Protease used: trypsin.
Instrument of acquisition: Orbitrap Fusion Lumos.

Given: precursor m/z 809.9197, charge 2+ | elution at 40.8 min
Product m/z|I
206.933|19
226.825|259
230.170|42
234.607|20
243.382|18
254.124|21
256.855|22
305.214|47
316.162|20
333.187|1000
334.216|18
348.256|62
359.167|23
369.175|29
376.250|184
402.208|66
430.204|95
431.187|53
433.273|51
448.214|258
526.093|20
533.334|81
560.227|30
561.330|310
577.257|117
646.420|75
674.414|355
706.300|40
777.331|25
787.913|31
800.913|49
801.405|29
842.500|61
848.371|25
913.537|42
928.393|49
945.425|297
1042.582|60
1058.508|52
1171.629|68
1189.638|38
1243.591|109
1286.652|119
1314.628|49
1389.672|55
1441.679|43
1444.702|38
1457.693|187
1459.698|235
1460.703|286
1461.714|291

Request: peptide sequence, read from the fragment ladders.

Since the precursor at m/z 809.9197 has charge 2+, its neutral mass is 1617.825 Da.

y series | from C-terminus | start H2O + H+ (19.018):
y? 333.187: +314.169 = residues not identified by this step
y? 448.214: +115.027 = a mass that would fit D
y? 577.257: +129.043 = E
y? 706.300: +129.043 = E
y? 777.331: +71.031 = A
y? 848.371: +71.040 = A
y? 945.425: +97.054 = P
y? 1058.508: +113.083 = L/I
y? 1243.591: +185.083 = a gap (could be A + N, or G + Q, in either order)
The last y ion falls 375.24 short of MH+, which corresponds to A with the terminal +304.21

b series (read from the N-terminus; start 1.007, a proton):
b1 376.250: +375.243 = A with the terminal +304.21
b2 433.273: +57.023 = G
b3 561.330: +128.057 = Q
b4 674.414: +113.084 = L/I
b6 842.500: +168.086 = a gap (could be A + P, in either order)
b7 913.537: +71.037 = A
b8 1042.582: +129.045 = E
b9 1171.629: +129.047 = E
b10 1286.652: +115.023 = a mass that would fit D
From the last b ion to the whole peptide (MH+ - H2O): 314.17 = residues not identified by this step

These singly charged ions give only part of the sequence: (+304.21)-AGQLPAAEE[115.023 Da][314.169 Da]. Read L as L or I.

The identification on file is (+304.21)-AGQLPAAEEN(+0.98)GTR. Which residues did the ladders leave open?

The gap of 115.023 is N(+0.98), calculated 115.027.
The gap of 314.169 is GTR, calculated 314.170.
Its calculated mass is 1617.828 Da, and the precursor gives 1617.825.

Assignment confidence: 99%
Assigned peaks: 305.214: whole tag; 316.162: y3-NH3; 333.187: y3; 348.256: a1; 369.175: int. PAAE; 376.250: b1; 430.204: y4-H2O; 431.187: y4-NH3; 433.273: b2; 448.214: y4; 533.334: a3; 560.227: y5-NH3; 561.330: b3; 577.257: y5; 646.420: a4; 674.414: b4; 706.300: y6; 777.331: y7; 800.913: precursor-H2O++; 801.405: precursor-NH3++; 842.500: b6; 848.371: y8; 913.537: b7; 928.393: y9-NH3; 945.425: y9; 1042.582: b8; 1058.508: y10; 1171.629: b9; 1243.591: y12; 1286.652: b10